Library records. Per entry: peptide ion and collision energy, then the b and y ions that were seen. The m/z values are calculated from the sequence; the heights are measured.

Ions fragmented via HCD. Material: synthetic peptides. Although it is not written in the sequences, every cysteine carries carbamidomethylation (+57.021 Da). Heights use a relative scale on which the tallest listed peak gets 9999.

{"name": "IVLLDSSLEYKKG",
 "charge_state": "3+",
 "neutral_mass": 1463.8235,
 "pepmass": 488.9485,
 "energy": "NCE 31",
 "ions": [[626.843, 9999, "y11++"], [213.160, 7997, "b2"], [1026.510, 6699, "y9"], [570.301, 5000, "y10++"], [513.759, 3300, "y9++"], [911.483, 2800, "y8"], [204.134, 2300, "y2"], [676.377, 2099, "y12++"], [1139.594, 1999, "y10"], [456.245, 1800, "y8++"], [495.293, 1600, "y4"], [624.335, 1500, "y5"], [824.451, 1400, "y7"], [332.229, 1300, "y3"], [737.419, 1200, "y6"], [326.244, 900, "b3"], [369.213, 300, "y6++"], [412.729, 300, "y7++"]]}

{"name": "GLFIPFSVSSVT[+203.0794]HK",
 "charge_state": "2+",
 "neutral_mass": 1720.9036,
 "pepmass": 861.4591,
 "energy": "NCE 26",
 "ions": [[318.181, 9999, "b3"], [1291.653, 6801, "y10"], [431.265, 3100, "b4"], [646.330, 2500, "y10++"], [702.872, 700, "y11++"], [528.318, 400, "b5"], [960.500, 400, "y7"], [171.113, 200, "b2"], [774.399, 200, "y5"], [948.519, 200, "b9"], [1047.532, 200, "y8"], [1194.600, 200, "y9"], [687.367, 100, "y4"]]}

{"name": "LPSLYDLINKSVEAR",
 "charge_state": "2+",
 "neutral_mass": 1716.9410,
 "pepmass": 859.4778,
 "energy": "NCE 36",
 "ions": [[803.437, 9999, "y7"], [1144.632, 7699, "y10"], [1307.695, 7299, "y11"], [298.176, 7001, "b3"], [1029.605, 7001, "y9"], [916.521, 6201, "y8"], [246.156, 4799, "y2"], [1507.812, 4099, "y13"], [561.299, 3200, "y5"], [211.144, 2900, "b2"], [802.936, 2700, "y14++"], [175.119, 2099, "y1"], [1420.779, 1400, "y12"], [654.351, 1100, "y11++"], [411.260, 900, "b4"], [474.267, 900, "y4"], [754.409, 900, "y13++"], [375.199, 700, "y3"], [710.893, 700, "y12++"], [802.435, 700, "b7"], [1604.864, 500, "y14"], [515.306, 400, "y9++"], [572.820, 300, "y10++"], [672.382, 300, "b12++"]]}

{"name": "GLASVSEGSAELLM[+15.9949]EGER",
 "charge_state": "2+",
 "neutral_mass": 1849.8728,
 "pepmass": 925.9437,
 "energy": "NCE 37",
 "ions": [[171.113, 9999, "b2"], [361.183, 5571, "y3"], [175.119, 3999, "y1"], [242.150, 3857, "b3"], [1207.562, 2856, "y11"], [490.226, 2715, "y4"], [1423.637, 2571, "y13"], [329.182, 2428, "b4"], [637.261, 1999, "y5"], [750.345, 1857, "y6"], [863.429, 1857, "y7"], [1063.509, 1428, "y9"], [992.472, 1285, "y8"], [1336.605, 1142, "y12"], [1150.541, 1000, "y10"], [304.162, 428, "y2"], [1522.705, 428, "y14"], [1609.737, 428, "y15"]]}

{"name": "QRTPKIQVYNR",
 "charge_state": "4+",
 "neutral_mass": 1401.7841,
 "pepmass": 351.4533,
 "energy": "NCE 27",
 "ions": [[289.162, 9999, "y2"], [452.225, 8500, "y3"], [426.756, 4899, "b7++"], [175.119, 3798, "y1"], [551.294, 3601, "y4"], [476.290, 2700, "b8++"], [611.362, 2700, "b5"], [724.446, 2300, "b6"], [679.352, 1600, "y5"], [386.215, 1200, "b3"], [362.727, 1100, "b6++"], [226.616, 500, "y3++"], [285.167, 300, "b2"]]}